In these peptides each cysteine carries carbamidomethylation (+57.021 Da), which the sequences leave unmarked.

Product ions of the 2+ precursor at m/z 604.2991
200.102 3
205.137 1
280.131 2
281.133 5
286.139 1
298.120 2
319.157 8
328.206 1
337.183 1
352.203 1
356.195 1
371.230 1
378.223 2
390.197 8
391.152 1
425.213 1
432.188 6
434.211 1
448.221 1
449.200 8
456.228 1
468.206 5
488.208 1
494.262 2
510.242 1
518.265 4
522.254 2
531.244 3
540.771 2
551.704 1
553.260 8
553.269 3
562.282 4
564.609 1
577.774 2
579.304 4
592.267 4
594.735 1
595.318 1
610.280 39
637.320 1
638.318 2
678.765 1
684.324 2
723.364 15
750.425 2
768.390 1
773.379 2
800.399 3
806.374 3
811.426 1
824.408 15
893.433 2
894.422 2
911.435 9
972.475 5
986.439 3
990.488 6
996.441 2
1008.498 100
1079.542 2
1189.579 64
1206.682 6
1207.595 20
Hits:
1) QAPSTIGYADGK (99%)
Formula: C52H82N14O19 | Error: -3.7 ppm | Share of listed intensity explained: 61% | Bonds covered: 9 of 11 | From protein: Superoxide dismutase (Amuc_1592, B2ULM5) | Precursor neutral mass: 1206.584 Da | Cleavage: one end was not made by the enzyme | Stretches of unproven order: D10-K12
Fragment annotation: [(200.102, "b2"), (280.131, "b3-NH3"), (286.139, "int PST"), (319.157, "y3"), (390.197, "y4"), (456.228, "y9++"), (468.206, "b5-NH3"), (553.260, "y5"), (592.267, "y6-H2O"), (610.280, "y6"), (638.318, "b7-NH3"), (723.364, "y7"), (800.399, "b8-H2O"), (824.408, "y8"), (893.433, "y9-H2O"), (894.422, "y9-NH3"), (911.435, "y9"), (990.488, "y10-H2O"), (1008.498, "y10"), (1079.542, "y11"), (1207.595, "prec")]

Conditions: Taxonomy: Akkermansia muciniphila ATCC BAA-835. Conditions of this sample: strain: ATCC BAA-835; treatment: monoculture; medium: BHI base medium; material: cell pellet; time: 24 h. The digestion used trypsin. What were the spectra measured on? timsTOF Pro.